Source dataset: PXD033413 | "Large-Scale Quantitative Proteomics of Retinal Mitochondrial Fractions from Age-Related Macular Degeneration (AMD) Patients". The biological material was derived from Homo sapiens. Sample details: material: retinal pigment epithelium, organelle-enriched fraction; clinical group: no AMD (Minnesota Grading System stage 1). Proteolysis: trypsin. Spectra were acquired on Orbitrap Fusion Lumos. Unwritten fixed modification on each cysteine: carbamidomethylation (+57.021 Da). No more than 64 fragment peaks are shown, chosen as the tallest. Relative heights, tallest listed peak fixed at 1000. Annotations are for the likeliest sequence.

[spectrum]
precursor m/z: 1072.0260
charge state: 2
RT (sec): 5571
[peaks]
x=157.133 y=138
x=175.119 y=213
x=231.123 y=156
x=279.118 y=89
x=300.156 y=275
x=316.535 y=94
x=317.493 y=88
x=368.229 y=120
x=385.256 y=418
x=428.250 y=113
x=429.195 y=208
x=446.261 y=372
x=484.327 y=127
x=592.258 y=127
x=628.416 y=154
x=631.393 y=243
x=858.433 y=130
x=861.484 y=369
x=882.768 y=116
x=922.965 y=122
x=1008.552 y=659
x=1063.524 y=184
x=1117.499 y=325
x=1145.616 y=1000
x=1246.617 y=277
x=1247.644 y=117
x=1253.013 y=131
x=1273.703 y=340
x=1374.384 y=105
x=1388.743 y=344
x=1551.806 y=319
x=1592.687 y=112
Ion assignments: y1 +R = 175.119 | y3 +PL = 385.256 | y4 +V = 484.327 | y5 +F = 631.393 | y7 +TE = 861.484 | y8 +F = 1008.552 | y9 +H = 1145.616 | y10 +K = 1273.703 | y11 +D = 1388.743 | y12 +Y = 1551.806 | b3 +ALD = 300.156 | b4 +E = 429.195 | b5 +Y = 592.258 | y3-NH3 = 368.229 | b9-H2O = 1117.499 | a2 = 157.133 | prec-NH3^2 = 1063.524
Likeliest peptide: ALDEYYDKHFTEFVPLR [99%]
Modifications: none
Formula: C101H143N23O29
Theoretical neutral mass: 2142.0422 Da
Matched intensity: 71%
Backbone bonds with an ion: 12 of 16
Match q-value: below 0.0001
Species: Homo sapiens
Order not shown by the fragments: A1-D3, T11-E12, P15-L16